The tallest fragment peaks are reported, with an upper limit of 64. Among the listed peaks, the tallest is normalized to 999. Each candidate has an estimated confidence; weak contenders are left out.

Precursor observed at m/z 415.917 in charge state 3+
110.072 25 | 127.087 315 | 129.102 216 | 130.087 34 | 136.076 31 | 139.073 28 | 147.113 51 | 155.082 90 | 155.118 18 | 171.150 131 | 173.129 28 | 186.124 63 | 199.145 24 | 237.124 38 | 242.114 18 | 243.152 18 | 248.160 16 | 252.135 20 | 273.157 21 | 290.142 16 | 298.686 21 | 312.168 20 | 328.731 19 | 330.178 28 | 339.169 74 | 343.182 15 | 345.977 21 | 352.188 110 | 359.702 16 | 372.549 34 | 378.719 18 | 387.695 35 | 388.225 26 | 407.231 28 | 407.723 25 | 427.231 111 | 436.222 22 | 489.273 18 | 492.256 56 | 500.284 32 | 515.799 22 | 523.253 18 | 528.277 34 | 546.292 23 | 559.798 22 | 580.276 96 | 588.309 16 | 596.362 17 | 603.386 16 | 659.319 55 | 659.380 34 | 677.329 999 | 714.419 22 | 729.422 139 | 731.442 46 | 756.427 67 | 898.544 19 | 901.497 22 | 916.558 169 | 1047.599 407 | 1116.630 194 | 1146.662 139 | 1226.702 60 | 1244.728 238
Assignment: VVMGKQQSKLK, confident
Elemental formula: C54H100N16O15S | Monoisotopic mass: 1244.7275 Da | Share of listed intensity explained: 27% | Bond coverage: 6 of 10 | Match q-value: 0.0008 | Source protein: WD repeat-containing protein 31 (WDR31, Q8NA23) | Location: 22-32 | Protein's organism: Homo sapiens | Order not shown by the fragments: G4-K5, Q7-L10
Peak identities: 129.102: y1-H2O, 130.087: y1-NH3, 147.113: y1, 171.150: a2, 199.145: b2, 603.386: y5, 714.419: y6-NH3, 731.442: y6, 898.544: y8-H2O, 916.558: y8, 1047.599: y9, 1146.662: y10

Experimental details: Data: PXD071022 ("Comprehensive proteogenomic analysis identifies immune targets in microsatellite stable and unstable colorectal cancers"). This one is from Homo sapiens. Sample details: material: primary tumor tissue (colon); clinical group: colorectal adenocarcinoma; extract: HLA class I peptides (W6/32 immunoprecipitation). No protease was added before measurement. Instrument of acquisition: Orbitrap Ascend.